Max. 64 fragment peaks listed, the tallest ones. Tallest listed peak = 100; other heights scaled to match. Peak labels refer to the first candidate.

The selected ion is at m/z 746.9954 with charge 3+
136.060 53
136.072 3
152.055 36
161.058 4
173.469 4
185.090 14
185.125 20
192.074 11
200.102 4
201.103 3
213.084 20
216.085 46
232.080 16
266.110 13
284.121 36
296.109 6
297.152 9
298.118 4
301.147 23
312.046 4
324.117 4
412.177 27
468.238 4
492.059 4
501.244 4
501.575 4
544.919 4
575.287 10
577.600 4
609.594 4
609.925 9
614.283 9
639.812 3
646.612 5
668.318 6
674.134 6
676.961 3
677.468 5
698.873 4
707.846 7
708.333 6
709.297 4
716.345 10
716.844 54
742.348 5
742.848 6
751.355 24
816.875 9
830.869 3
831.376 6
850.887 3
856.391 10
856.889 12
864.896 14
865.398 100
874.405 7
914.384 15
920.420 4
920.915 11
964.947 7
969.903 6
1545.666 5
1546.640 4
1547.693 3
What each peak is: y(1) +R[Label:13C(6)15N(4)] = 185.125; y(4) +PAD = 468.238; y(11)++ = 575.287; y(12)++ +E = 639.812; y(13)++ +G = 668.318; y(14)++ +P = 716.844; y(17)++ +PMS[Phospho] = 914.384; b(2) +DP = 213.084; b(3) +A = 284.121; b(4) +Q = 412.177; y(14)-H2O++ = 707.846; y(14)-NH3++ = 708.333; y(15)-H3PO4++ = 751.355; y(16)-H3PO4++ = 816.875; y(17)-H3PO4++ = 865.398; y(18)-NH3++ = 969.903; y(19)-H3PO4++ = 964.947; b(3)-H2O = 266.110; a(2) = 185.090; internal AQ = 200.102; internal PAQ = 297.152; internal ATQ = 301.147
Sequence: DPAQPMS[Phospho]PGEATQSGAR[Label:13C(6)15N(4)]PADR[Label:13C(6)15N(4)]
Reliability: secure, 99%
Modified residues: phosphorylation on S7, a heavy SILAC label on R17 and a heavy SILAC label on R21; Monoisotopic mass: 2237.9639 Da; Error: +0.2 ppm; Precursor neutral mass: 2237.964 Da; Residues the ladder does not order: D1-P2, P5-S7, A11-R17, P18-D20

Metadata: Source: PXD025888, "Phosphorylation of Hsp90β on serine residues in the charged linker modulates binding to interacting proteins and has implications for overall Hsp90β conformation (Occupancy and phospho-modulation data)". Sample: Homo sapiens. These spectra were measured on Orbitrap Fusion.